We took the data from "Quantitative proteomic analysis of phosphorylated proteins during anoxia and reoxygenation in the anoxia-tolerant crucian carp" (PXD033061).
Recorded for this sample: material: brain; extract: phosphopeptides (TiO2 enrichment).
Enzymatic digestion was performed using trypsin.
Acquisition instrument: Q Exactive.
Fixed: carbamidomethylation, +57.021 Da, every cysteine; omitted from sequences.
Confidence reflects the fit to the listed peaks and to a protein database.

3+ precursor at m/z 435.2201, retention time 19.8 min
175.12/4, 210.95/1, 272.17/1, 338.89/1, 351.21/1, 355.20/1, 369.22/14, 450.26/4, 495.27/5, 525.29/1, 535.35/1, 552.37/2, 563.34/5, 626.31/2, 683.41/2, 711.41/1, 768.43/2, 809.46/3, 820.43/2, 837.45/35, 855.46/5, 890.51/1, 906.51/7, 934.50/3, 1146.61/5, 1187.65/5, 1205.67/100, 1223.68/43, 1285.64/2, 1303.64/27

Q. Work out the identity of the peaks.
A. {"175.12": "y1 +R", "272.17": "y2 +P", "369.22": "y3 +P", "711.41": "b6", "768.43": "b7 +G", "351.21": "y3-H2O", "495.27": "y5-H3PO4", "626.31": "y6-H3PO4", "525.29": "y10-H3PO4++", "450.26": "b4-NH3", "563.34": "b5-NH3", "837.45": "b8-H3PO4", "934.50": "b9-H3PO4", "683.41": "a6", "1303.64": "prec"}

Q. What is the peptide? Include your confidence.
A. RRPGLMGS[Phospho]PPR
Confidence: 99%
Next best: -

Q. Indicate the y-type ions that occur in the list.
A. y1, y2 and y3.

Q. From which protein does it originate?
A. Zinc finger CCCH domain-containing protein 18 isoform X1 (LOC113118317, A0A6P6RDE3, Carassius auratus), residues 637 to 647 (shared; other genes: 2).

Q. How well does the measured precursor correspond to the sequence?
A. +0.3 ppm, based on a calculated m/z of 435.2200.

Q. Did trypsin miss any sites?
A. Yes, 1; the enzyme did not cut after R1.